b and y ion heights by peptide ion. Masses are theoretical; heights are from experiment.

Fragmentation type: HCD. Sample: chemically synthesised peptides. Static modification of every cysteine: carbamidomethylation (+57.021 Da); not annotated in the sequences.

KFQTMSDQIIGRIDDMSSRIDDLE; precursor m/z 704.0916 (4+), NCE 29
{148.060, 80} "y1"
{276.171, 3} "b2"
{404.229, 7} "b3"
{419.692, 1} "b7^2+"
{483.721, 3} "b8^2+"
{505.277, 3} "b4"
{636.317, 4} "b5"
{703.366, 3} "b12^2+"
{723.349, 3} "b6"
{737.361, 3} "b19^3+"
{811.378, 15} "y14^2+"
{813.398, 7} "b21^3+"
{838.376, 8} "b7"
{846.732, 7} "y22^3+"
{847.416, 4} "y7"
{851.741, 100} "b22^3+"
{867.920, 35} "y15^2+"
{874.935, 11} "b15^2+"
{889.435, 70} "b23^3+"
{924.462, 12} "y16^2+"
{940.456, 3} "b16^2+"
{966.435, 14} "b8"
{1079.519, 4} "b9"

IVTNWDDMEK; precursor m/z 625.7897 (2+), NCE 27
{147.113, 6} "y1"
{213.160, 27} "b2"
{276.155, 2} "y2"
{314.207, 3} "b3"
{407.196, 3} "y3"
{428.250, 1} "b4"
{469.190, 1} "y7^2+"
{519.714, 6} "y8^2+"
{522.223, 3} "y4"
{569.248, 2} "y9^2+"
{637.250, 9} "y5"
{823.329, 16} "y6"
{937.372, 19} "y7"
{1038.420, 100} "y8"
{1137.488, 12} "y9"

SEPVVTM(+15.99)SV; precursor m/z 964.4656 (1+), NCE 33
{205.118, 8} "y2"
{217.082, 37} "b2"
{314.135, 93} "b3"
{352.154, 77} "y3"
{413.203, 85} "b4"
{453.201, 100} "y4"
{512.271, 45} "b5"
{552.270, 26} "y5"
{613.319, 29} "b6"
{748.391, 77} "y7"
{760.355, 4} "b7"

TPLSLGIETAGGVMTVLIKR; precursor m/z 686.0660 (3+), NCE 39
{175.119, 100} "y1"
{199.108, 15} "b2"
{303.214, 11} "y2"
{312.192, 12} "b3"
{399.224, 12} "b4"
{416.298, 13} "y3"
{529.382, 30} "y4"
{569.329, 12} "b6"
{628.450, 22} "y5"
{682.413, 7} "b7"
{729.498, 53} "y6"
{744.434, 9} "y14^2+"
{811.456, 14} "b8"
{860.539, 62} "y7"
{959.607, 5} "y8"
{1016.628, 15} "y9"
{1073.650, 35} "y10"
{1097.584, 7} "b12"
{1144.687, 22} "y11"
{1374.777, 7} "y13"

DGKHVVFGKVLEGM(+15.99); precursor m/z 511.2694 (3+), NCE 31
{166.053, 51} "y1"
{219.608, 7} "b4^2+"
{223.075, 44} "y2"
{269.143, 23} "b5^2+"
{301.151, 8} "b3"
{318.677, 31} "b6^2+"
{352.117, 4} "y3"
{392.211, 12} "b7^2+"
{438.210, 41} "b4"
{448.731, 9} "y8^2+"
{465.201, 7} "y4"
{484.769, 11} "b9^2+"
{534.303, 12} "b10^2+"
{537.278, 100} "b5"
{590.846, 17} "b11^2+"
{636.346, 40} "b6"
{655.367, 16} "b12^2+"
{683.878, 19} "b13^2+"
{749.386, 40} "y7"
{783.415, 11} "b7"
{840.436, 5} "b8"
{896.455, 67} "y8"
{995.523, 5} "y9"

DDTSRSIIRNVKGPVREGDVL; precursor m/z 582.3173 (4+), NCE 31
{132.102, 19} "y1"
{231.170, 1} "y2"
{629.331, 2} "b11^2+"
{661.024, 3} "b18^3+"
{693.378, 10} "b12^2+"
{699.366, 100} "b19^3+"
{721.889, 2} "b13^2+"
{732.389, 47} "b20^3+"
{941.505, 2} "y9"

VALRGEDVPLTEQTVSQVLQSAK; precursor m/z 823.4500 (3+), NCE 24
{147.113, 12} "y1"
{171.113, 1} "b2"
{218.150, 7} "y2"
{305.182, 44} "y3"
{420.732, 2} "b8^2+"
{430.745, 2} "y8^2+"
{433.241, 32} "y4"
{440.298, 1} "b4"
{469.259, 13} "b9^2+"
{480.280, 2} "y9^2+"
{525.801, 7} "b10^2+"
{530.803, 1} "y10^2+"
{546.325, 27} "y5"
{576.325, 11} "b11^2+"
{594.833, 6} "y11^2+"
{626.362, 2} "b6"
{640.846, 9} "b12^2+"
{645.393, 19} "y6"
{704.875, 11} "b13^2+"
{709.878, 4} "y13^2+"
{741.389, 16} "b7"
{755.399, 38} "b14^2+"
{773.452, 20} "y7"
{804.933, 10} "b15^2+"
{814.946, 20} "y15^2+"
{840.457, 100} "b8"
{848.449, 5} "b16^2+"
{860.484, 89} "y8"
{912.479, 5} "b17^2+"
{937.510, 1} "b9"
{959.552, 41} "y9"
{962.013, 18} "b18^2+"
{1018.555, 7} "b19^2+"
{1050.594, 27} "b10"
{1060.600, 32} "y10"
{1082.584, 5} "b20^2+"
{1126.100, 2} "b21^2+"
{1151.642, 14} "b11"
{1188.658, 14} "y11"
{1280.684, 13} "b12"
{1317.701, 5} "y12"
{1408.743, 4} "b13"
{1418.749, 4} "y13"
{1509.791, 2} "b14"
{1608.859, 3} "b15"

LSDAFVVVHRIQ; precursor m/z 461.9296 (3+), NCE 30
{147.076, 5} "y1"
{201.123, 26} "b2"
{260.160, 4} "y2"
{277.164, 9} "y4^2+"
{316.150, 7} "b3"
{326.698, 12} "y5^2+"
{376.232, 15} "y6^2+"
{416.262, 24} "y3"
{425.767, 24} "y7^2+"
{499.301, 22} "y8^2+"
{534.819, 22} "y9^2+"
{553.320, 70} "y4"
{562.814, 6} "b10^2+"
{592.333, 30} "y10^2+"
{633.324, 2} "b6"
{635.849, 67} "y11^2+"
{652.389, 85} "y5"
{751.457, 100} "y6"
{850.526, 42} "y7"
{997.594, 8} "y8"

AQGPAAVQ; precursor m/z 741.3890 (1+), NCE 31
{147.076, 40} "y1"
{200.103, 35} "b2"
{246.145, 35} "y2"
{257.124, 18} "b3"
{354.177, 22} "b4"
{425.214, 36} "b5"
{485.272, 80} "y5"
{496.251, 100} "b6"
{542.293, 87} "y6"
{595.320, 65} "b7"